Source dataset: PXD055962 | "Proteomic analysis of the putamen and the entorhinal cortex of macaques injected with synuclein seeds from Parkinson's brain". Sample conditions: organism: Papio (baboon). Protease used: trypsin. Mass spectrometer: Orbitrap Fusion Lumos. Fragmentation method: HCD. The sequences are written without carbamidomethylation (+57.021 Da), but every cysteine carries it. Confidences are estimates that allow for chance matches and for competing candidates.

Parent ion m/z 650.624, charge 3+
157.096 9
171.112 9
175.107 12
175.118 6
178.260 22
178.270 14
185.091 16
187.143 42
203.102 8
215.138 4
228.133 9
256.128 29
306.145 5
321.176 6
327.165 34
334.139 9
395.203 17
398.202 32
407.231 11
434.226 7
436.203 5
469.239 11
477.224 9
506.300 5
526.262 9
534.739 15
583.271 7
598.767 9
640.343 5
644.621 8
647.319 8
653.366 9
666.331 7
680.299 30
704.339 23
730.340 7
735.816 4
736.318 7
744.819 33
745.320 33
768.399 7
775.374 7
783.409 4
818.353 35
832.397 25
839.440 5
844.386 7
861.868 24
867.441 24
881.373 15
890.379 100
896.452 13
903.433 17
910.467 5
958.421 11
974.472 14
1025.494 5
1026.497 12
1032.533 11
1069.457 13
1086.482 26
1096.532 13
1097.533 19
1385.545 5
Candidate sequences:
- GLGSFEYQDTADRDYGR (confident, 99%)
Elemental formula: C83H120N24O31 | Intensity explained: 38% | Cleavages seen: 11 of 16 | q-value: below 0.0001 | Protein match: Protein bassoon (A0A096NDF4) | Residues: 574-590 | Measured neutral mass: 1948.850 Da
Fragment ions:
- b2, 171.112
- y1, 175.118
- b3, 228.133
- y3, 395.203
- y8²⁺, 477.224
- y9²⁺, 534.739
- y10²⁺, 598.767
- p-H2O³⁺, 644.621
- y5, 666.331
- y11²⁺, 680.299
- y12-H2O²⁺, 735.816
- y12-H2O²⁺ 13C, 736.318
- y12²⁺, 744.819
- y12²⁺ 13C, 745.320
- y13²⁺, 818.353
- y14²⁺, 861.868
- y15-H2O²⁺, 881.373
- y15²⁺, 890.379
Likely also present: TIQNNFFDSSK, 2+, precursor 650.81. Ions: b2 215.138, y3 321.176, y4 436.203, y5 583.271, y6 730.340, y7 844.386, y8 958.421, y9 1086.482